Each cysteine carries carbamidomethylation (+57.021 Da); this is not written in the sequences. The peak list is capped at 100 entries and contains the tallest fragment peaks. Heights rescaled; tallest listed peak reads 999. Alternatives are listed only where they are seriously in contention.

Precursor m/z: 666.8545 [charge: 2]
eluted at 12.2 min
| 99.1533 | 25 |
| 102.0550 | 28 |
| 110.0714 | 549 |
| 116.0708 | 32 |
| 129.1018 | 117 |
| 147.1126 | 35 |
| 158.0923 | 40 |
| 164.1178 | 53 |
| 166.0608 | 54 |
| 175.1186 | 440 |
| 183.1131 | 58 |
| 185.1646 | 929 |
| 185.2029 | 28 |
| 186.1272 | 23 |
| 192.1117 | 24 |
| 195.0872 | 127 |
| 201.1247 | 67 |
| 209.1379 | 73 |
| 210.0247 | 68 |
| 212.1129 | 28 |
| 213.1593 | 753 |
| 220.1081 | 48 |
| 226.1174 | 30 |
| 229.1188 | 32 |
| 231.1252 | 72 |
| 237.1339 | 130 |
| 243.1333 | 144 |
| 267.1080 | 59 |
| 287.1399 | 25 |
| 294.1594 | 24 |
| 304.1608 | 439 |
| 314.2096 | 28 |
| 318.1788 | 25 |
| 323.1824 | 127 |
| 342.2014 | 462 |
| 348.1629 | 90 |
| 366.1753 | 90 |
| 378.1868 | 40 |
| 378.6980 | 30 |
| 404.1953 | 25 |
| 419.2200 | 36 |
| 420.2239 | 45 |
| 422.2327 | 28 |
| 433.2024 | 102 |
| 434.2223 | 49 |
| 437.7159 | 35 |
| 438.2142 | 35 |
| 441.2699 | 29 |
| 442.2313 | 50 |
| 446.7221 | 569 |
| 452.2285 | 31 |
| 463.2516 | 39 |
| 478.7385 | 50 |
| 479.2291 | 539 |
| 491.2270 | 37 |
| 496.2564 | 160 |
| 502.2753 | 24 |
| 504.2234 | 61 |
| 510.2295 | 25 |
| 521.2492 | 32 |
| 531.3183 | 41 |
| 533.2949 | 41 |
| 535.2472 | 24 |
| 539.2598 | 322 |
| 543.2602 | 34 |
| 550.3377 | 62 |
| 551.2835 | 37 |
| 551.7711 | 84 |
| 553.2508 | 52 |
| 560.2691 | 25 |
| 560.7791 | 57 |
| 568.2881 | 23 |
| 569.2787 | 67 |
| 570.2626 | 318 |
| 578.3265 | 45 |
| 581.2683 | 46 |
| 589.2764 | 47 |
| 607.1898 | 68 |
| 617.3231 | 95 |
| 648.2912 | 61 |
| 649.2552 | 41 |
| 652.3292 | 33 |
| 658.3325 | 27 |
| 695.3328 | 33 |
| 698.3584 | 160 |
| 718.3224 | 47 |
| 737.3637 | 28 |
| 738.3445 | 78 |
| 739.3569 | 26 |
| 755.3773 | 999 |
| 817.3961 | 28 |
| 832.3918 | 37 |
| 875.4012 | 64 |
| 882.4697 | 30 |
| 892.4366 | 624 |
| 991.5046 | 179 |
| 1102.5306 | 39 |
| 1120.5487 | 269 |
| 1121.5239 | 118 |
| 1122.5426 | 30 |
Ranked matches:
1. VIEVHGKHEER: 99%
Modified residues: none
Chemical formula: C57H93N19O18
Mass error: -0.1 ppm
Bonds covered: 10 of 10
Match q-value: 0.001
Protein: Alpha-crystallin B chain (Cryab, P23927)
Position in protein: 97-107
Specificity: one end was not made by the enzyme
Stretches of unproven order: none
Identified fragments:
y6+	755.38
a2+	185.16
b2+	213.16
y7+	892.44
y7++	446.72
imm H	110.07
b3+	342.20
y1+	175.12
y2+	304.16
y4+	570.26
y9+	1120.55
y8+	991.50
y8++	496.26
y5+	698.36
internal-IE	243.13
internal-VH	237.13
internal-HGK	323.18
internal-HG	195.09
y3+	433.20
y10++	617.32
internal-EVH-H2O	348.16
internal-EVH	366.18
y9-H2O++	551.77
y6-NH3+	738.34
internal-VH-CO	209.14
internal-EV-CO	201.12
a5+	550.34
internal-HE	267.11
y9++	560.78
b5+	578.33
y1-NH3+	158.09
y9-H2O+	1102.53
y7-H2O++ 13C	438.21
y7-H2O++	437.72
internal-EV	229.12
b4+	441.27
imm E	102.06
a3+	314.21
y6-H2O+	737.36
b6++	318.18

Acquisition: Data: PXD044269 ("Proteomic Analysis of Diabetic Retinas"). The biological source of the sample is Mus musculus. Conditions of this sample: strain: C57BL/6J; material: retina; extract: global proteome (no glycan enrichment). Proteins were proteolysed with trypsin. The mass spectrometer used was LTQ Orbitrap Velos, with HCD as the fragmentation method.